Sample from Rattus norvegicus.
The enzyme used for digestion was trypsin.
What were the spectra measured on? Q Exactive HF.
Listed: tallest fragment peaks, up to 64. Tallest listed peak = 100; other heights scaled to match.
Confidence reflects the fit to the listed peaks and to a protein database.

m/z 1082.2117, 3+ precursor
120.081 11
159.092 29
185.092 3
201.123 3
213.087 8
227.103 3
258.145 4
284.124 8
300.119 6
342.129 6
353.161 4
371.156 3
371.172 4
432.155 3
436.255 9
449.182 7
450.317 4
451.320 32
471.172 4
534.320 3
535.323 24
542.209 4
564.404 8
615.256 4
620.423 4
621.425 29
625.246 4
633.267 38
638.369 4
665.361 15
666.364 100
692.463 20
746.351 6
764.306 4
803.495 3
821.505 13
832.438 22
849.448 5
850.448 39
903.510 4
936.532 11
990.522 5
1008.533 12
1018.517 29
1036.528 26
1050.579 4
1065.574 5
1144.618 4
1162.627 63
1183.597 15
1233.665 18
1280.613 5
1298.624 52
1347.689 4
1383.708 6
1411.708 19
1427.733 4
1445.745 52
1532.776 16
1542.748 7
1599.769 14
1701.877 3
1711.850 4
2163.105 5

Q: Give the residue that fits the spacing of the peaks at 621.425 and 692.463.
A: The gap equals 71.038 and corresponds to alanine (A), which has a residue mass of 71.037.

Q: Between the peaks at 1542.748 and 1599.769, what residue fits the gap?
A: The separation is 57.021, consistent with glycine (G) at residue mass 57.021.

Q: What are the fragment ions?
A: 451.320: y1+; 564.404: y2+; 621.425: y3+; 692.463: y4+; 821.505: y5+; 936.532: y6+; 1065.574: y7+; 1162.627: y8+; 1233.665: y9+; 1445.745: y11+; 1532.776: y12+; 436.255: b1+; 535.323: b2+; 666.364: b3+; 850.448: b5+; 1036.528: b6+; 1183.597: b7+; 1298.624: b8+; 1411.708: b9+; 1542.748: b10+; 1599.769: b11+; 803.495: y5-H2O+; 1144.618: y8-H2O+; 1427.733: y11-H2O+; 832.438: b5-H2O+; 1018.517: b6-H2O+; 1280.613: b8-H2O+; 638.369: a3+; 1008.533: a6+; 1383.708: a9+; 185.092: int. PS; 201.123: int. LS; 213.087: int. PD; 227.103: int. PE; 258.145: int. GLS; 284.124: int. PDA; 300.119: int. SPD; 342.129: int. PED; 353.161: int. PSW-H2O; 371.156: int. SPDA; 371.172: int. PSW; 449.182: int. WFD; 471.172: int. PEDE; 542.209: int. PEDEA; 625.246: int. PDAPED; 633.267: int. PSWFD; 746.351: int. PSWFDL; 120.081: immonium F; 159.092: immonium W

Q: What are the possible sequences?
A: [TMTpro]-MVMPSWFDLMGLSPDAPEDEAGIK[TMTpro]
Confidence: 99%
Lower-ranked matches: -

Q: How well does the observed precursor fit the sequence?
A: Referenced to the computed m/z of 1082.2123, the error is -0.6 ppm.